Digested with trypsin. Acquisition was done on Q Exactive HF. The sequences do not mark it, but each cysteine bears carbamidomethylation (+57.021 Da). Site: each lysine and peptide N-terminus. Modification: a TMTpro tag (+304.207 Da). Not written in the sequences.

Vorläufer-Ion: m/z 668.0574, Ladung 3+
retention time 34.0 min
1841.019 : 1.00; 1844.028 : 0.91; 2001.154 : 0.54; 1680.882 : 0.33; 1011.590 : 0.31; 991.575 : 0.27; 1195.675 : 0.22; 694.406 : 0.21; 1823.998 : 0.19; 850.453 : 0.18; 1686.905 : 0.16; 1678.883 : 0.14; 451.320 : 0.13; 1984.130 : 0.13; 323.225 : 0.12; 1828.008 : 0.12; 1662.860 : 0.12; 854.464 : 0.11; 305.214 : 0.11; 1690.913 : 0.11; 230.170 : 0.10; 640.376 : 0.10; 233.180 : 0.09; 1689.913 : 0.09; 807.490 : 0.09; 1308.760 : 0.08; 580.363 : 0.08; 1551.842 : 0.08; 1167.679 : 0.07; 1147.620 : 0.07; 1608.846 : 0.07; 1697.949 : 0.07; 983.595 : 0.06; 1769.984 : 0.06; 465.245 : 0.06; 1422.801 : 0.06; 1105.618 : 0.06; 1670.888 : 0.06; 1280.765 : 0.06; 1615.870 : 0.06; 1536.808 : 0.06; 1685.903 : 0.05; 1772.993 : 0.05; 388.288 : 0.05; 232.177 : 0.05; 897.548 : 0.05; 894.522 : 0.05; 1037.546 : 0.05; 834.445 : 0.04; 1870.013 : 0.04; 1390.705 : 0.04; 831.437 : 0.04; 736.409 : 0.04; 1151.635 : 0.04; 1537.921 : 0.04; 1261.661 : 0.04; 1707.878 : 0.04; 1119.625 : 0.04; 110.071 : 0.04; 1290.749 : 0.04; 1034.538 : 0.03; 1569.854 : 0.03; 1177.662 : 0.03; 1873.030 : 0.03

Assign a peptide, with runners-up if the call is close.
CKNPSINEK
Confidence in the match: confident, 99%
Not ruled out: none found

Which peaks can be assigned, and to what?
y1 at 451.32, y2 at 580.36, y3 at 694.41, y4 at 807.49, y5 at 894.52, y6 at 991.58, y7 at 1105.62, y8 at 1537.92, b1 at 465.25, b2 at 897.55, b3 at 1011.59, b5 at 1195.68, b6 at 1308.76, b7 at 1422.80, b8 at 1551.84, b5-H2O at 1177.66, b6-H2O at 1290.75, a3 at 983.60, a5 at 1167.68, a6 at 1280.77, whole tag at 305.21